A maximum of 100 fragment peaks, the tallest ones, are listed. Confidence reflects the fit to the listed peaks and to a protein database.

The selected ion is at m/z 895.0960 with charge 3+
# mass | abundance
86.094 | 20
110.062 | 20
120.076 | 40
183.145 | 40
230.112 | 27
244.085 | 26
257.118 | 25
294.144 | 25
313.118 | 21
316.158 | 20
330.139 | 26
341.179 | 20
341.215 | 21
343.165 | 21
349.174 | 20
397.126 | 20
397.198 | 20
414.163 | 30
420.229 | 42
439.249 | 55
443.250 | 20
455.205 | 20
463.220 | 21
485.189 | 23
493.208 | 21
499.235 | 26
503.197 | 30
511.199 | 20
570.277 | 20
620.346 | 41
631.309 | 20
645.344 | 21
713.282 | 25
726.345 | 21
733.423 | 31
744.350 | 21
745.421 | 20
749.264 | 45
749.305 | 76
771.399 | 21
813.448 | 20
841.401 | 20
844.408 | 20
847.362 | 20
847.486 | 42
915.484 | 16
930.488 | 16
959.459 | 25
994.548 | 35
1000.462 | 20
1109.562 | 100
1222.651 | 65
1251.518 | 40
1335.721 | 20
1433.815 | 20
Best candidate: QDSTAPSSTSSSDPILDFNISLAMAK (confidence 90%)
Mods: none
Theoretical neutral mass: 2682.2694 Da
Error: -1.2 ppm
Share of listed intensity explained: 33%
Cleavages seen: 9 of 25
Taxon: Homo sapiens
Order not shown by the fragments: Q1-D13, S21-L22, A23-K26
What each peak is: 1109.562 -> y_10, 1222.651 -> y_11, 847.486 -> y_8, 420.229 -> y_4, 620.346 -> y_6, 1251.518 -> b_13, 994.548 -> y_9, 733.423 -> y_7, 414.163 -> b_4-18, 313.118 -> b_3-18, 343.165 -> internal APSS, 86.094 -> L/I immonium, 1335.721 -> y_12

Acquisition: The sample was obtained from Homo sapiens. One-shot shotgun proteome profiling of a human induced pluripotent stem cell line without prefractionation, using a long monolithic silica C18 capillary column and a long gradient. Measurements were made in triplicate to build a customised protein database. Conditions of this sample: strain: 201B7 induced pluripotent stem cell line (passage 32); material: cell lysate tryptic digest. The peptides result from digestion with trypsin. Run on TripleTOF 5600.